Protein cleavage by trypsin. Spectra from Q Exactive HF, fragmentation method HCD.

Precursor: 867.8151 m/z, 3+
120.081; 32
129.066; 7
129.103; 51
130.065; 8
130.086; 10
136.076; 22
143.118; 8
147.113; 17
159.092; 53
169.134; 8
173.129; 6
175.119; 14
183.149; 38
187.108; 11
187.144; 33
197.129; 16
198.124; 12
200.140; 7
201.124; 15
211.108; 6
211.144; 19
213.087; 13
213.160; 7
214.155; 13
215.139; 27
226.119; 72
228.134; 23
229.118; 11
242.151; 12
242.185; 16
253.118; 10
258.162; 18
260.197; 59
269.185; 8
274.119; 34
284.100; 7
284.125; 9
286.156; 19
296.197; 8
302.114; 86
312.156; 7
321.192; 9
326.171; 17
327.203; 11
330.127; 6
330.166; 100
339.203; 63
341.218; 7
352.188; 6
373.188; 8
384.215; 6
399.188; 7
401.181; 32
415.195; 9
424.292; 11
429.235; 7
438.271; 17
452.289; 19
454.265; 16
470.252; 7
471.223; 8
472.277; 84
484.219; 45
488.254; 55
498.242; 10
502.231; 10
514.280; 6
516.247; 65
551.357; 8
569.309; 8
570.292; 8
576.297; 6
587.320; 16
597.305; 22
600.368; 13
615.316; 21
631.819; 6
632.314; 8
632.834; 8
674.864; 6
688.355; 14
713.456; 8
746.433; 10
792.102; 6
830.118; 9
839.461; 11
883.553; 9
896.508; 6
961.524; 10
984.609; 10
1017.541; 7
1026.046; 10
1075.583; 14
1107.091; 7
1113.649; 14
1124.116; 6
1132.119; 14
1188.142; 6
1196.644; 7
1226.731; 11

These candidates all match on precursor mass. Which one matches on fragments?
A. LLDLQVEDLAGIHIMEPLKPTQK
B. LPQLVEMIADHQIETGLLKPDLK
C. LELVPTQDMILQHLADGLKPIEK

B, that is, LPQLVEMIADHQIETGLLKPDLK. b and y ion matches: 3 for A, 20 for B and 2 for C.

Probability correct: 99%
Ion assignments: [(147.113, "y1 +K"), (260.197, "y2 +L"), (472.277, "y4 +PD"), (600.368, "y5 +K"), (713.456, "y6 +L"), (883.553, "y8 +GL"), (984.609, "y9 +T"), (1113.649, "y10 +E"), (1226.731, "y11 +I"), (746.433, "y13^2 +HQ"), (839.461, "y15^2 +AD"), (961.524, "y17^2 +MI"), (1026.046, "y18^2 +E"), (1075.583, "y19^2 +V"), (1132.119, "y20^2 +L"), (830.118, "y22^3 +PQ"), (211.144, "b2 +LP"), (339.203, "b3 +Q"), (452.289, "b4 +L"), (551.357, "b5 +V"), (688.355, "b12^2"), (129.103, "y1-18"), (130.086, "y1-17"), (242.185, "y2-18"), (454.265, "y4-18"), (1017.541, "y18-17^2"), (321.192, "b3-18"), (615.316, "b11-18^2"), (183.149, "a2"), (424.292, "a4"), (326.171, "internal PDL"), (341.218, "internal QLV"), (438.271, "internal PQLV")]